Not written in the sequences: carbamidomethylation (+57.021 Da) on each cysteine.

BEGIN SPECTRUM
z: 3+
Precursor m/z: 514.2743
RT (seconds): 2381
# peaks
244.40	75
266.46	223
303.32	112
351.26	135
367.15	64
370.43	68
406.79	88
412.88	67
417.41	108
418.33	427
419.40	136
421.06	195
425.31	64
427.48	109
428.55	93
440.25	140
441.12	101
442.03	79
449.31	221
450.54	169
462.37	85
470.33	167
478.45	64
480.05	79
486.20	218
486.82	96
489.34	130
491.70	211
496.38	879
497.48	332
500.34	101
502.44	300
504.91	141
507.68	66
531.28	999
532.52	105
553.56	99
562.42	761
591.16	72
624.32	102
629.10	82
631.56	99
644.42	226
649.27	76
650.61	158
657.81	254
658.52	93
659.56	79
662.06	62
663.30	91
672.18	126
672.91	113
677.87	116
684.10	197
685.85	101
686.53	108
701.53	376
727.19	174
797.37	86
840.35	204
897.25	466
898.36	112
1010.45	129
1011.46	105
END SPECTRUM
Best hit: GLAGGEQNLGILDQR
Assignment confidence: likely, 65%
Other possibilities: GIAGGEQNLGILDQR (unlikely, 30%)
The I/L forms fit the peaks equally well.
Precursor neutral mass: 1539.801 Da
Assignments for the leading candidate: 303.32 (y2); 418.33 (y3); 531.28 (y4); 644.42 (y5); 701.53 (y6); 351.26 (y6^2); 650.61 (y12^2); 685.85 (y13^2); 727.19 (b8); 840.35 (b9); 421.06 (b9^2); 897.25 (b10); 449.31 (b10^2); 1010.45 (b11); 562.42 (b12^2); 684.10 (b14^2); 419.40 (y3 iso1); 898.36 (b10 iso1); 1011.46 (b11 iso1)

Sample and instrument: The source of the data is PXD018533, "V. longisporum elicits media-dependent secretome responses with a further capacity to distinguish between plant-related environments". The analysed material came from Verticillium longisporum. Experimental condition: strain: Vl43; material: culture supernatant (exoproteome); medium: simulated xylem medium; time: 4 days in test medium after 4 days pre-culture. Protease for the digest: trypsin. Instrument: LTQ Orbitrap Velos, CID. Expect fragment mass errors of up to 0.5 m/z.